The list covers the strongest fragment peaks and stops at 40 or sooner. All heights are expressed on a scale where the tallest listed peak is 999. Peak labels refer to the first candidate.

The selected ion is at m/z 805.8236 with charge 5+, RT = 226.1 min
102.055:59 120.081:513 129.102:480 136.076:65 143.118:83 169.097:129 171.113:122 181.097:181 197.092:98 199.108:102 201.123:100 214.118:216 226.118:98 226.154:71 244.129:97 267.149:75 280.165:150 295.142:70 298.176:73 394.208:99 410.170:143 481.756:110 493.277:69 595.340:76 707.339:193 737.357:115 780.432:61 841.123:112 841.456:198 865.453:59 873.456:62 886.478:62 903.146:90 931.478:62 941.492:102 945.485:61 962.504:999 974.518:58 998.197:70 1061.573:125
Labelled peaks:
737.357 → y(6)
865.453 → y(7)
962.504 → y(8)
481.756 → y(8)^2
1061.573 → y(9)
595.340 → y(10)^2
841.123 → y(22)^3
903.146 → y(24)^3
941.492 → y(25)^3
974.518 → y(26)^3
998.197 → y(27)^3
214.118 → b(2)
945.485 → y(8)-NH3
197.092 → b(2)-NH3
394.208 → b(4)-H2O
493.277 → b(5)-H2O
143.118 → int AV-CO
171.113 → int AV
181.097 → int PT-H2O
199.108 → int PT
201.123 → int TV
226.154 → int PK
244.129 → int DK
267.149 → int FF-CO
280.165 → int PTV-H2O
295.142 → int FF
298.176 → int PTV
410.170 → int FFD
707.339 → int PTVFFD
102.055 → E immonium
120.081 → F immonium
841.456 → y(22)^3 iso1
Sequences that fit:
  VNPTVFFDIAVDGEPLGRVSFELFADKVPKTAENFR, 90%
Modified residues: none; Monoisotopic mass: 4024.0735 Da; Precursor error: +2.0 ppm; Share of listed intensity explained: 82%; Bonds covered: 11 of 35; From protein: Peptidyl-prolyl cis-trans isomerase A (PPIA, P62937); Residues: 2-37; Protein's organism: Homo sapiens; Order taken from the database: V1-N2, P3-I9, G13-E14, P15-D26, T31-R36

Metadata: The analysed material came from Homo sapiens. The study maps proteome changes in primary human peripheral blood mononuclear cells upon inflammatory stimulation and subsequent dexamethasone treatment. This dataset holds the cytoplasmic protein fraction of untreated control cells from three donors, each analysed as four subsamples with two runs each. The sample: material: peripheral blood mononuclear cells; treatment: untreated control; extract: cytoplasmic proteins; method: LC-MS/MS, Q Exactive. Digestion protease: trypsin. Fragmentation technique: HCD.